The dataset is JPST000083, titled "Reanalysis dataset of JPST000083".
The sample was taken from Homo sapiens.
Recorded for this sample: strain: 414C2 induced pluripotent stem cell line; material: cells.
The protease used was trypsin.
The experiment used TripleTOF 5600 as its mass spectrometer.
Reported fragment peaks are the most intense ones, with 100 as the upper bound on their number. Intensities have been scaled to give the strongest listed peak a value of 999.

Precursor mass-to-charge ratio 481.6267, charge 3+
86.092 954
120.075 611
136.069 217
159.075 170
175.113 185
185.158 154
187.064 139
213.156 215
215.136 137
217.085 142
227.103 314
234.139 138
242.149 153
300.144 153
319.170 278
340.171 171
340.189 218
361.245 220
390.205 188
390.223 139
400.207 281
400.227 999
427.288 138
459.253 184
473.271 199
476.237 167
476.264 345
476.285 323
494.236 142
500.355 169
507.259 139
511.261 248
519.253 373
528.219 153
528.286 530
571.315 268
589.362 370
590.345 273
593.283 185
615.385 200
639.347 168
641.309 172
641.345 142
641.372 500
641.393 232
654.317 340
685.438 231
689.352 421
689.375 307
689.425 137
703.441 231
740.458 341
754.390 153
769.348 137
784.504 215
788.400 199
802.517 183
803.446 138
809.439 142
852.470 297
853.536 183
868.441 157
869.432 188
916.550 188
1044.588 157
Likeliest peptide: LYTLVLVLQPQR
Probability: 90%
PTMs: none; Theoretical neutral mass: 1441.8657 Da; Error: -5.1 ppm; Share of listed intensity explained: 24%; Bond coverage: 5 of 11; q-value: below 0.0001; From protein: Oxidized purine nucleoside triphosphate hydrolase (NUDT1, P36639); Position in protein: 6-17; Taxon: Homo sapiens; Measured neutral mass: 1441.858 Da
Fragment assignments:
y3	400.227
y4	528.286
y5	641.372
b5	590.345
y4-NH3	511.261
b6-H2O	685.438
b6	703.441
b7-H2O	784.504
b4-H2O	473.271
b7	802.517
y7	853.536
internal TLVL	427.288